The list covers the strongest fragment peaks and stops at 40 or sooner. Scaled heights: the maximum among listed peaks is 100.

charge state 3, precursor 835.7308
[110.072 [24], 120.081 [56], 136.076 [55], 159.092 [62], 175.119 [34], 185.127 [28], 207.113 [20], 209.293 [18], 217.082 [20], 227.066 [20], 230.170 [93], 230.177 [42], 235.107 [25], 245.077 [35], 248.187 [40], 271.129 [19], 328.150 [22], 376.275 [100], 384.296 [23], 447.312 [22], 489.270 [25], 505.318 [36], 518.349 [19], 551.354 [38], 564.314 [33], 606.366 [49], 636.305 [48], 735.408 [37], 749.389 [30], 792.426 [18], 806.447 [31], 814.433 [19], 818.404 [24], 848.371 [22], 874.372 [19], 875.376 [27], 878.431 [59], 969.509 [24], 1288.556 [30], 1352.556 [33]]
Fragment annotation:
  376.275 y1
  505.318 y2
  606.366 y3
  735.408 y4
  806.447 y5
  969.509 y6
  489.270 b2
  636.305 b3
  749.389 b4
  878.431 b5
  1352.556 b9
  814.433 b5-CH4SO
  1288.556 b9-CH4SO
  136.076 Imm-Y
  230.170 tag ion
Top hit: [+229.1629]-MQM[+15.9949]LEDEDDLAYAETEK[+229.1629] - 0.90 / [+229.1629]-M[+15.9949]QMLEDEDDLAYAETEK[+229.1629] - 0.05
PTMs: a TMT 6/10/11-plex tag on the N-terminus, oxidation on M3 and a TMT 6/10/11-plex tag on K17 | Formula: C100[13C]8H171N21[15N]2O40S2 | Precursor mass error: +0.1 ppm | Bonds covered: 11 of 16 | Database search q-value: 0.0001 | Protein's organism: Homo sapiens | Neutral mass: 2504.171 Da | Order taken from the database: M1-Q2, D6-D9, L10-A11

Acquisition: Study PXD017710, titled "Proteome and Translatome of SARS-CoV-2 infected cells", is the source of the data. Sample organism: Homo sapiens. The sample: run type: fraction series; material: cells; fraction: 1. Protease for the digest: trypsin. Acquisition details: instrument Q Exactive HF, fragmentation HCD.